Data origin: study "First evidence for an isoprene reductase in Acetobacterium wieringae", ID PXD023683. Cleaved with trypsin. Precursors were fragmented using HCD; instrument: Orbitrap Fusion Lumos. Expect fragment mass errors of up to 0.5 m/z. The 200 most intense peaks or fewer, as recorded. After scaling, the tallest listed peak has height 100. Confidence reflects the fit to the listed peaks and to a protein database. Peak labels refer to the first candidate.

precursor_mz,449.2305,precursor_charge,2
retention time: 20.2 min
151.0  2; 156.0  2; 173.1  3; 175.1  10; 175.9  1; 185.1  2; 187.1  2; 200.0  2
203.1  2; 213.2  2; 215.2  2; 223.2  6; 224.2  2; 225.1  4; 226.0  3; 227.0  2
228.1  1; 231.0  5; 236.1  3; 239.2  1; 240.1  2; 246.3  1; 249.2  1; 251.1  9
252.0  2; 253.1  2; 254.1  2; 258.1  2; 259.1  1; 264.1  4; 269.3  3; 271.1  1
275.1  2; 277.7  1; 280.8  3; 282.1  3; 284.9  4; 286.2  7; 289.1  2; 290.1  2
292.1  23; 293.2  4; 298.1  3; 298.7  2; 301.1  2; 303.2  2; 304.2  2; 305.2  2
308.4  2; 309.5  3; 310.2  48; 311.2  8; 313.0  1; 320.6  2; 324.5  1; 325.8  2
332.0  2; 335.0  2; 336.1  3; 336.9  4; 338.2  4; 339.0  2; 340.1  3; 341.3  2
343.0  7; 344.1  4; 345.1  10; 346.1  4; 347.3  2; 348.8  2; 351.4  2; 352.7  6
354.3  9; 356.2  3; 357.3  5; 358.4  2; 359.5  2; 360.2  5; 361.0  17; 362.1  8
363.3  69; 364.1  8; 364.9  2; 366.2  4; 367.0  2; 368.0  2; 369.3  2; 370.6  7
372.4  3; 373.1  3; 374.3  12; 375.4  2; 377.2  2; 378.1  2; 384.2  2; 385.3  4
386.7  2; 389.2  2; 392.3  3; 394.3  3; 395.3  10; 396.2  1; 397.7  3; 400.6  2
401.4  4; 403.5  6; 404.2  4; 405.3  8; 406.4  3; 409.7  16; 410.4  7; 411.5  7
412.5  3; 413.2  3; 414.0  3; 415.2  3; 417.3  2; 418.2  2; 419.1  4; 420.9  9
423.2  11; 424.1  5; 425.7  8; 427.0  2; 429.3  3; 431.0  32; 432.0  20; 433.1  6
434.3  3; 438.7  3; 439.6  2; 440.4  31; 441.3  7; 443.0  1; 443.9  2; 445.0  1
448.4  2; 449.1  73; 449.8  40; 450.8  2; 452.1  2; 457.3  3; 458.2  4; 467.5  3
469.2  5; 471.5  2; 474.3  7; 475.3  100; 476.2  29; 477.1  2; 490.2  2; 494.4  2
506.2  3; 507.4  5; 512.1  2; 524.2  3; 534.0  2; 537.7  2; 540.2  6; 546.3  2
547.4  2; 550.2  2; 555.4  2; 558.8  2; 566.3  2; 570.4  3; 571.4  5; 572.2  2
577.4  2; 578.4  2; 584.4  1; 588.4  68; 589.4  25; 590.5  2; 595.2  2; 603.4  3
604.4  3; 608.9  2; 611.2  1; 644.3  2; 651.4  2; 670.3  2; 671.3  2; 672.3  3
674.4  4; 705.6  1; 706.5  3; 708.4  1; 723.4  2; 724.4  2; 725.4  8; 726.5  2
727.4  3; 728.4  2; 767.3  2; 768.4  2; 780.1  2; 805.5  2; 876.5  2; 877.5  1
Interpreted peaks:
* 475.3 = y4
* 363.3 = y6^2
* 588.4 = y5
* 310.2 = b3
* 440.4 = prec-18^2
* 476.2 = y4 iso1
* 589.4 = y5 iso1
* 292.1 = b3-18
* 374.3 = y3
* 423.2 = b4
* 175.1 = y1
* 354.3 = y6-18^2
* 420.9 = y7^2
* 725.4 = y6
* 570.4 = y5-18
* 457.3 = y4-18
* 524.2 = b5
* 173.1 = b2
* 375.4 = y3 iso1
* 303.2 = y2
* 723.4 = b7
* 726.5 = y6 iso1
Top hit: GDHLTAQR
Assignment confidence: confident
Formula: C36H60N14O13
Calculated mass: 896.4464 Da
Mass error: +0.0 ppm
Intensity explained: 40%
Measured neutral mass: 896.446 Da
Stretches of unproven order: none